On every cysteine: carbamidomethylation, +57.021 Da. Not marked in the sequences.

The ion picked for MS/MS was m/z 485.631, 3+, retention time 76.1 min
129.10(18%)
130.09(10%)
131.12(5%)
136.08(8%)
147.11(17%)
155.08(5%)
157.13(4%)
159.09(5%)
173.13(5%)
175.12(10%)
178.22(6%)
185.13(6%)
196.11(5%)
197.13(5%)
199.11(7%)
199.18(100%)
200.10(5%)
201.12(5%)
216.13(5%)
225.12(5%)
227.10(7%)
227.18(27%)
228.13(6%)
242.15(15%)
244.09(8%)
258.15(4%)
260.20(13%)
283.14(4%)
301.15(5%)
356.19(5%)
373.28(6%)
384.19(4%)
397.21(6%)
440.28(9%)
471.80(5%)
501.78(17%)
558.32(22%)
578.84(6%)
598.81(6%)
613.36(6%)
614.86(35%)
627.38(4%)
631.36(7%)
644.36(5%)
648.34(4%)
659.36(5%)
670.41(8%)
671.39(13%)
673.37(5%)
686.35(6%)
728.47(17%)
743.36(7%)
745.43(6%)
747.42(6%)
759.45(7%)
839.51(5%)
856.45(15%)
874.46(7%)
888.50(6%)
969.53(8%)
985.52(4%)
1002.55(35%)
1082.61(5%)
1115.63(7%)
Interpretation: LILINEKEELLK, 0.99
Modified residues: none
Theoretical neutral mass: 1453.8756 Da
Matched intensity: 55%
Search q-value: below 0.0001
From protein: Protein KIBRA (WWC1, Q8IX03)
Protein's organism: Homo sapiens
Measured neutral mass: 1453.871 Da
Stretches of unproven order: E6-K7
Assigned peaks:
- 129.10: y1-H2O
- 130.09: y1-NH3
- 147.11: y1
- 199.18: a2
- 227.18: b2
- 228.13: internal IN
- 244.09: internal NE
- 258.15: internal EK
- 260.20: y2
- 373.28: y3
- 501.78: y8^2
- 558.32: y9^2
- 613.36: y5-H2O
- 614.86: y10^2
- 631.36: y5
- 888.50: y7
- 985.52: y8-NH3
- 1002.55: y8
- 1082.61: b9
- 1115.63: y9

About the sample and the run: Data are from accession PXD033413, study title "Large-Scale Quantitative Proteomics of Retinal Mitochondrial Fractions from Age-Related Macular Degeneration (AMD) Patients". Biological source: Homo sapiens. Experimental condition: material: retinal pigment epithelium, organelle-enriched fraction; clinical group: early AMD (Minnesota Grading System stage 2). Proteins were subjected to digestion with trypsin. Instrument for these spectra: Orbitrap Fusion Lumos.